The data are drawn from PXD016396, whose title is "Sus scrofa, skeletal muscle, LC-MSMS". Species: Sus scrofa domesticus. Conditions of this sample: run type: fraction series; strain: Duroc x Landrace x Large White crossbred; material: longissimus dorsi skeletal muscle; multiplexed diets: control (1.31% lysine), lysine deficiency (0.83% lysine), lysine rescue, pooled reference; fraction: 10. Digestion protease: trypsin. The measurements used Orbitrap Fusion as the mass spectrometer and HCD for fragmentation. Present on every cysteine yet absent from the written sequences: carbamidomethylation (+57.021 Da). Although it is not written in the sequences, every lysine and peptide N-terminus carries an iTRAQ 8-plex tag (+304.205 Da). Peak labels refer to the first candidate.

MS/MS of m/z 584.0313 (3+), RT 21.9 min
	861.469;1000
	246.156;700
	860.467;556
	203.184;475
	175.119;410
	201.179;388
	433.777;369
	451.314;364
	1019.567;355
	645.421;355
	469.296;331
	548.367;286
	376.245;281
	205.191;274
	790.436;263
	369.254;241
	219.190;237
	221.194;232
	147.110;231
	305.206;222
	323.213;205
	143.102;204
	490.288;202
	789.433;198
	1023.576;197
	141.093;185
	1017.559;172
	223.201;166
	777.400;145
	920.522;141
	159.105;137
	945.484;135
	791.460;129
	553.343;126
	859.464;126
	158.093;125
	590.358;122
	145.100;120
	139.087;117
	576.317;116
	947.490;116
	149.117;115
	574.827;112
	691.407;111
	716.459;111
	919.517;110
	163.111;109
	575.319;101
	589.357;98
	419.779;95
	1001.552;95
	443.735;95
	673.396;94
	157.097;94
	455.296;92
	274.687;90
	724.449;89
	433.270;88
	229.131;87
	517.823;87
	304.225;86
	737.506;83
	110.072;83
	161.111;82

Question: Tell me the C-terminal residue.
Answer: Lysine (K).

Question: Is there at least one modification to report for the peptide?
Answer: Nope.

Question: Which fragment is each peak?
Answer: 451.314 (y1); 548.367 (y2); 274.687 (y2^2); 645.421 (y3); 323.213 (y3^2); 716.459 (y4); 737.506 (b1); 369.254 (b1^2); 433.777 (b2^2); 469.296 (b3^2); 517.823 (b4^2); 553.343 (b5^2)

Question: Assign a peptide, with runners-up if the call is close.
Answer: KEAPAPPK - 99%

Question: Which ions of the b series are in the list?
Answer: b1, b2, b3, b4 and b5.

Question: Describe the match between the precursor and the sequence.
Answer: The error is -11.2 ppm, given a calculated m/z of 584.0378.

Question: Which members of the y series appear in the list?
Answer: y1, y2, y3 and y4.

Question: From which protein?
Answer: Large ribosomal subunit protein uL23 (RPL23A, A0A8D1IQK9), residues 7 to 14; number of other genes with the same peptide: 5.